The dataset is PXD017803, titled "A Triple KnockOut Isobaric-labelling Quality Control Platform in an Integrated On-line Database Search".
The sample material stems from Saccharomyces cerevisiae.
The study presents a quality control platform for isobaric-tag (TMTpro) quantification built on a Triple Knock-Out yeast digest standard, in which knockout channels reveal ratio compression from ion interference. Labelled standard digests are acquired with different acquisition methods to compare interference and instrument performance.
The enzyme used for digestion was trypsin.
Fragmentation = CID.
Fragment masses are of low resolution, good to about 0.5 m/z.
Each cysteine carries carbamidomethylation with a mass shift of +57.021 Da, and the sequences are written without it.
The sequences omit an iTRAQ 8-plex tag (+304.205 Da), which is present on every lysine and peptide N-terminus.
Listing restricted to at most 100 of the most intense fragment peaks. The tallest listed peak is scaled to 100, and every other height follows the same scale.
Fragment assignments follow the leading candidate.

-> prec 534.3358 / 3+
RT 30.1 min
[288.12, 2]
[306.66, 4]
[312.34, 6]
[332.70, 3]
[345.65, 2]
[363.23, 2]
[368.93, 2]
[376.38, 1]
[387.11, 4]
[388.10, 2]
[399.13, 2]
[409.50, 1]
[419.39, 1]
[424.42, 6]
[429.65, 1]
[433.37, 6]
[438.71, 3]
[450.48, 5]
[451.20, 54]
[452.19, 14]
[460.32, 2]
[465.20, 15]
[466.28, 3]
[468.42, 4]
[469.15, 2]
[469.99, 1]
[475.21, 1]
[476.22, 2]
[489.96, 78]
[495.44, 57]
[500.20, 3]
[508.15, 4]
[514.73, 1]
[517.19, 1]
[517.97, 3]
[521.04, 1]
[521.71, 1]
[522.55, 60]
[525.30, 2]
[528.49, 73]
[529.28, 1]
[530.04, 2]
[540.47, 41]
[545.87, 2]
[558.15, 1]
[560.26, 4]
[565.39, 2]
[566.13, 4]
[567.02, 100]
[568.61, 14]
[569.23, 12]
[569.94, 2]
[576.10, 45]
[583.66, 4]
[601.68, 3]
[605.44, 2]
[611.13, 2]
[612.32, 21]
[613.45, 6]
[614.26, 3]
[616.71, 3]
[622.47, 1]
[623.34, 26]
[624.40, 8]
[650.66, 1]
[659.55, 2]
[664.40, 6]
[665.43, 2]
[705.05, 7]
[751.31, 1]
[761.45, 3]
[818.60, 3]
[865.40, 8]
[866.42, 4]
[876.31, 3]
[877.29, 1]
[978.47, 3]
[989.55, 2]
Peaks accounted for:
m/z 451.20: y1
m/z 522.55: y2
m/z 623.34: y3
m/z 368.93: y4²⁺
m/z 565.39: b2
m/z 664.40: b3
m/z 865.40: b5
m/z 978.47: b6
m/z 489.96: b6²⁺
m/z 540.47: b7²⁺
m/z 576.10: b8²⁺
m/z 567.02: b8-H2O²⁺
m/z 528.49: p-H2O³⁺
m/z 452.19: y1 iso1
m/z 624.40: y3 iso1
m/z 665.43: b3 iso1
m/z 866.42: b5 iso1
Suggested sequence: LFVSNLTAK (0.99)
Mass error: +2.9 ppm; Cleavages seen: 6 of 8; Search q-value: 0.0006; Protein: Essential nuclear protein 1 (ENP1, P38333); Protein positions: 265-273; Observed mass: 1599.986 Da; Stretches of unproven order: L1-F2, S4-N5